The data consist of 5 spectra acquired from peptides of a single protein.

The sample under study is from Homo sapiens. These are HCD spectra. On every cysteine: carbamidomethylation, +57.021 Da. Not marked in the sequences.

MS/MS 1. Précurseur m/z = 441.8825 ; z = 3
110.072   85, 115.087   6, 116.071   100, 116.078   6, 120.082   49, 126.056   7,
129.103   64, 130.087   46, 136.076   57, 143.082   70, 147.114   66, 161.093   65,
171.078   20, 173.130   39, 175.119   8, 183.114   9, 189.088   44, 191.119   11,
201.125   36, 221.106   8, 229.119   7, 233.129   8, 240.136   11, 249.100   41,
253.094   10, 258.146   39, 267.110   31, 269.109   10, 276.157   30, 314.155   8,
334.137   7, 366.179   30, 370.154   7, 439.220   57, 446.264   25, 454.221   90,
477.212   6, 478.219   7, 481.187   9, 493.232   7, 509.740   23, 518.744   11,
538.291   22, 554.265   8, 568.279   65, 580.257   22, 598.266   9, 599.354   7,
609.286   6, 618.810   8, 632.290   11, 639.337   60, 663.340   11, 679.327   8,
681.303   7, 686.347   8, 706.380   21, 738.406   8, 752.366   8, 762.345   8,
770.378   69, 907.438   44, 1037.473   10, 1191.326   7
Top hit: STVEHMTVYEK
Probability: 0.99
Marked peaks:
110.072	Imm-H
129.103	y1-H2O
130.087	y1-NH3
136.076	Imm-Y
147.114	y1
161.093	a2
171.078	b2-H2O
173.130	internal TV-CO
183.114	internal TV-H2O
189.088	b2
201.125	internal TV
229.119	internal VE
249.100	internal EH-H2O
258.146	y2-H2O
267.110	internal EH
269.109	internal HM
276.157	y2
366.179	internal VEH
370.154	internal HMT
439.220	y3
454.221	y7 2+
493.232	internal TVYE
509.740	y8-H2O 2+
518.744	y8 2+
538.291	y4
554.265	b5
568.279	y9 2+
580.257	b10-H2O 2+
639.337	y5
752.366	y6-H2O
770.378	y6
907.438	y7

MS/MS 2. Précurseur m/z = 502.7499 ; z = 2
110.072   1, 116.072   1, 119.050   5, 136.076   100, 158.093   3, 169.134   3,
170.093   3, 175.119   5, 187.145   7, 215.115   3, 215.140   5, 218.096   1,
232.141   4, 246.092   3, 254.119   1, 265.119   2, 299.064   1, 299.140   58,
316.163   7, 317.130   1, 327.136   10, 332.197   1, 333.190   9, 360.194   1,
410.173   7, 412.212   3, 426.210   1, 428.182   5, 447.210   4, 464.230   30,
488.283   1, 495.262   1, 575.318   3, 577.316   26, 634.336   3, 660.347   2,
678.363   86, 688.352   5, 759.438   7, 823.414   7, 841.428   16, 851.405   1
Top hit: YYTLMTGR
Probability: 0.99
Marked peaks:
136.076	Imm-Y
158.093	y1-NH3
175.119	y1
187.145	internal TL-CO
215.115	y2-NH3
215.140	internal TL
232.141	y2
265.119	internal YT
299.140	a2
316.163	y3-NH3
327.136	b2
333.190	y3
410.173	b3-H2O
412.212	y7-H2O 2+
428.182	b3
464.230	y4
577.316	y5
660.347	y6-H2O
678.363	y6
823.414	y7-H2O
841.428	y7

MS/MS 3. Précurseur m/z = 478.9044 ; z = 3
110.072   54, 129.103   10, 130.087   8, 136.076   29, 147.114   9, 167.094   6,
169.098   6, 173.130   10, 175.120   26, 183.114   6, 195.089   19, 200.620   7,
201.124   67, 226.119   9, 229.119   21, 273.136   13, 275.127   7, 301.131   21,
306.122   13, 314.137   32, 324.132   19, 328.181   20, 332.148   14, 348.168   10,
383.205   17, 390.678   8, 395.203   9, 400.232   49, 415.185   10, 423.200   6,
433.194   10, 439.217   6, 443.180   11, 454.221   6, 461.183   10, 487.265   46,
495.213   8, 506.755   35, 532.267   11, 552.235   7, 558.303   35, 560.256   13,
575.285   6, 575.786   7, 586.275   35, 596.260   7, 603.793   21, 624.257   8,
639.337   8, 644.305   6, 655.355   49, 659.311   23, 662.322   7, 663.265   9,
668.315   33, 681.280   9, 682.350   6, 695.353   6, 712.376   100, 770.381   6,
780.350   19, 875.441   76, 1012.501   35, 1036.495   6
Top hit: VEGHHYGPASPQR
Probability: 0.99
Marked peaks:
110.072	Imm-H
136.076	Imm-Y
167.094	internal GH-CO
169.098	internal PA
175.120	y1
195.089	internal GH
200.620	y3 2+
201.124	a2
226.119	internal PQ
229.119	b2
273.136	internal HY-CO
275.127	internal HH
301.131	internal HY
306.122	internal EGH-H2O
324.132	internal EGH
328.181	y6 2+
332.148	internal GHH
383.205	y3-NH3
390.678	b7 2+
395.203	a4
400.232	y3
423.200	b4
487.265	y4
495.213	internal GHHY
506.755	y9 2+
532.267	a5
558.303	y5
560.256	b5
575.285	y10 2+
575.786	y10 2+ 13C
603.793	y11 2+
655.355	y6
659.311	y12-H2O 2+
668.315	y12 2+
695.353	y7-NH3
712.376	y7
780.350	b7
875.441	y8
1012.501	y9

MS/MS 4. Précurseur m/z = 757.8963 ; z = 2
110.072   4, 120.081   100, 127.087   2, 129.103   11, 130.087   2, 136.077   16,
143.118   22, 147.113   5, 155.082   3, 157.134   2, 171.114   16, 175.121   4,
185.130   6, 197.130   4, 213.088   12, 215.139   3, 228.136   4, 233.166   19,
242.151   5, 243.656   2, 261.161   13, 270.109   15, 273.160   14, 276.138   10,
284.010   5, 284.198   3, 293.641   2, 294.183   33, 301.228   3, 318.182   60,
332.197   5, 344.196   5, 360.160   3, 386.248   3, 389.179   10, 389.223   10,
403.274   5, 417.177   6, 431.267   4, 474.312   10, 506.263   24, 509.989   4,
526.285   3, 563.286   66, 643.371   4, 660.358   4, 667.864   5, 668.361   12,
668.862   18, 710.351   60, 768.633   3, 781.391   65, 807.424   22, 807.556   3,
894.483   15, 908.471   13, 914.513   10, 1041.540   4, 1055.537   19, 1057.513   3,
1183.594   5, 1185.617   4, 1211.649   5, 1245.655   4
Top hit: M[+15.9949]RGIFLAFGPDFK
Probability: 0.99
Marked peaks:
120.081	Imm-F
127.087	internal GP-CO
129.103	y1-H2O
130.087	y1-NH3
143.118	internal GI-CO
147.113	y1
155.082	internal GP
157.134	internal LA-CO
171.114	internal GI
185.130	internal LA
213.088	internal PD
233.166	internal IF-CO
261.161	internal IF
270.109	internal GPD
276.138	internal AFG
294.183	y2
318.182	internal GIF
332.197	internal FLA
360.160	internal PDF
389.223	internal LAFG
417.177	internal FGPD
431.267	internal GIFL
506.263	y4
563.286	y5
710.351	y6
781.391	y7
894.483	y8
1041.540	y9
1211.649	y11

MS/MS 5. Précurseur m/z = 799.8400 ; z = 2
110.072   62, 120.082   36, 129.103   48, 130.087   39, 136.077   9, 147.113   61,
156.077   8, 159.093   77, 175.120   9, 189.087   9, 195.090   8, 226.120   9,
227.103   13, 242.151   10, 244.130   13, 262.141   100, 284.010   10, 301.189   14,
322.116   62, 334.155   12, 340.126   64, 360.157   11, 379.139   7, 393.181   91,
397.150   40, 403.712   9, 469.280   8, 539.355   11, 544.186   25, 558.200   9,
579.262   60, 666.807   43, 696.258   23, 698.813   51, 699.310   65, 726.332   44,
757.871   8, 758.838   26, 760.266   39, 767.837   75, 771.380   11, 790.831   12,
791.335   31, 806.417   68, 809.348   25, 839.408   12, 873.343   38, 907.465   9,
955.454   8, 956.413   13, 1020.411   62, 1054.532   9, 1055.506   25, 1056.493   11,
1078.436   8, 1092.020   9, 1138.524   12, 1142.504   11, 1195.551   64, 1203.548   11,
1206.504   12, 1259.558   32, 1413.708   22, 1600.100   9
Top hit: SDHGM[+15.9949]TDIFWMDK
Probability: 0.99
Marked peaks:
110.072	Imm-H
120.082	Imm-F
129.103	y1-H2O
130.087	y1-NH3
147.113	y1
159.093	Imm-W
195.090	internal HG
244.130	y2-H2O
262.141	y2
322.116	b3-H2O
334.155	internal FW
340.126	b3
379.139	b4-H2O
393.181	y3
397.150	b4
544.186	b5
579.262	y4
666.807	y11-CH4SO 2+
696.258	b7-CH4SO
698.813	y11 2+
699.310	y11 2+ 13C
726.332	y5
760.266	b7
767.837	precursor-CH4SO 2+
790.831	precursor-H2O 2+
791.335	precursor-NH3 2+
809.348	b8-CH4SO
839.408	y6
873.343	b8
956.413	b9-CH4SO
1020.411	b9
1055.506	y8
1138.524	y9-CH4SO
1195.551	y10-CH4SO
1206.504	b10
1259.558	y10

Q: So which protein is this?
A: Glycerophosphocholine cholinephosphodiesterase ENPP6 (ENPP6, Q6UWR7).

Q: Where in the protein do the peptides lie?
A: YYTLMTGR (75-82), VEGHHYGPASPQR (194-206), SDHGMTDIFWMDK (239-251), STVEHMTVYEK (291-301), MRGIFLAFGPDFK (363-375).

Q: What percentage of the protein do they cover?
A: 58 of 440 residues (13%).